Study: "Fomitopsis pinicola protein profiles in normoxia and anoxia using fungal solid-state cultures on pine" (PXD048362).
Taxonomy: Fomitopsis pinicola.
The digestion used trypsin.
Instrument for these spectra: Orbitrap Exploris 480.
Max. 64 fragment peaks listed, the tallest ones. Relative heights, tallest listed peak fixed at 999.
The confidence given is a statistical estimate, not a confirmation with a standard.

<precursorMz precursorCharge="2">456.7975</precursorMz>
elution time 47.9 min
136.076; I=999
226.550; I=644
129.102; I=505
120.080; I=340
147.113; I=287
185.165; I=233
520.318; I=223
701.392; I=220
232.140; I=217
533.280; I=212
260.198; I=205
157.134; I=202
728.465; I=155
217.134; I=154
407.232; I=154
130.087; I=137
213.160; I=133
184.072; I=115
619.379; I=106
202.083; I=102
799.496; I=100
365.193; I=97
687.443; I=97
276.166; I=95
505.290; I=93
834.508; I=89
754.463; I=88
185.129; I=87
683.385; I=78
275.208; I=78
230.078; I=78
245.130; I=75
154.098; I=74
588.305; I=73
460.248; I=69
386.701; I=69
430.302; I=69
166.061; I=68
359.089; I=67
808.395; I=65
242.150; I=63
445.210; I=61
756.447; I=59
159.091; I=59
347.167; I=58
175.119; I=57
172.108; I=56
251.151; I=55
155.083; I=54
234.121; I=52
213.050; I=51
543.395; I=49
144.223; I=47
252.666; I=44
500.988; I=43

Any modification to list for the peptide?
None.

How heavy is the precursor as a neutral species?
Taking the proton mass 1.00728 off the m/z and then multiplying by 2 gives 911.580 Da.

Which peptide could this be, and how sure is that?
1. LAGQIGLLK: firm

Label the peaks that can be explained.
mz,ion
129.10,y1-H2O
130.09,y1-NH3
147.11,y1
157.13,a2
185.13,b2
242.15,b3
260.20,y2
430.30,y4
728.47,y7
799.50,y8

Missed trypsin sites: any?
No missed cleavages.